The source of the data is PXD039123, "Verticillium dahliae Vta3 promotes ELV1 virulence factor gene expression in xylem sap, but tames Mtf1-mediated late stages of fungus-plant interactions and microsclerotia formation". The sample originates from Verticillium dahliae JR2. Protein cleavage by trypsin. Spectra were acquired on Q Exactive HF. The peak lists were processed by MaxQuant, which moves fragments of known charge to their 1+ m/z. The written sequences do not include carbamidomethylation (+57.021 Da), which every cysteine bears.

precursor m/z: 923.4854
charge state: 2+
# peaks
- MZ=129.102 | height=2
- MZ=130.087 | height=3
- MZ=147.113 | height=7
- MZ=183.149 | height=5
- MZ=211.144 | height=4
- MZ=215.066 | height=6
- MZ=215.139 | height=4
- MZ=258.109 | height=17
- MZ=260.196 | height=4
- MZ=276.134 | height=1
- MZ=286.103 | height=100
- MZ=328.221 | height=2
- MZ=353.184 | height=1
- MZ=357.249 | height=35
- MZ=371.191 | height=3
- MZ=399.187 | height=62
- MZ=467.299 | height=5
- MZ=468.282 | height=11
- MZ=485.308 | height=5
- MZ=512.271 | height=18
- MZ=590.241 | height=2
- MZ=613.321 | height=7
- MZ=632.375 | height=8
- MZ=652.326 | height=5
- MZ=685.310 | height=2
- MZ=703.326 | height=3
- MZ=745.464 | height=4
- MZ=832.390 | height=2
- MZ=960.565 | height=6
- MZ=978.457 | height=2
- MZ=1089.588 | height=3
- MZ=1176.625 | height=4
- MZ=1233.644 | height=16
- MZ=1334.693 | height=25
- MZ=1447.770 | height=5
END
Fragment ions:
147.113 → y1 +K
260.196 → y2 +L
357.249 → y3 +P
485.308 → y4 +Q
632.375 → y5 +F
745.464 → y6 +L
1089.588 → y9 +ESQ
1176.625 → y10 +S
1233.644 → y11 +G
1334.693 → y12 +T
1447.770 → y13 +I
215.066 → b2 +[+42.0106]-GD
286.103 → b3 +A
399.187 → b4 +L
512.271 → b5 +I
613.321 → b6 +T
129.102 → y1-H2O
130.087 → y1-NH3
467.299 → y4-H2O
468.282 → y4-NH3
652.326 → b7-H2O
258.109 → a3
371.191 → a4
183.149 → internal-PL-CO
211.144 → internal-PL
215.139 → internal-IT
276.134 → internal-FQ
328.221 → internal-LIT
What it could be:
  [+42.0106]-GDALITGSESQLFQPLK, firm, 99%
Elemental formula: C82H132N20O28
Theoretical neutral mass: 1844.9520 Da
Precursor error: +2.3 ppm
Stretches of unproven order: G1-D2, E9-Q11